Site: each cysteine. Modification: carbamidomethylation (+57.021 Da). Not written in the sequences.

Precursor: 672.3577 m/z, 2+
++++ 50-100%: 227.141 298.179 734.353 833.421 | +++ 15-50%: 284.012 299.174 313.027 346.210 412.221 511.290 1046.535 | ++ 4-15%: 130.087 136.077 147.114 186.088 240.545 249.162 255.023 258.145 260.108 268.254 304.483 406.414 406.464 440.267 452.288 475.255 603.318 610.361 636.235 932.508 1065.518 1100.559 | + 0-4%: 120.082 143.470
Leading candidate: [+42.0106]-ALANVVMQEAQK
Estimated probability: 99%
Could also be: none
Modified residues: acetylation on the N-terminus | Calculated mass: 1342.6915 Da | Share of listed intensity explained: 80% | Protein's organism: Homo sapiens | Order not shown by the fragments: A1-L2, A10-Q11
Ion assignments: 147.114 y1, 346.210 y3, 475.255 y4, 603.318 y5, 734.353 y6, 833.421 y7, 1046.535 y9, 227.141 b2, 298.179 b3, 412.221 b4, 511.290 b5, 610.361 b6, 130.087 y1-NH3, 258.145 y2-NH3, 1100.559 y10-NH3, 186.088 int AN, 260.108 int MQ, 299.174 int LAN

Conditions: Sample organism: Homo sapiens. Fragmentation technique: HCD.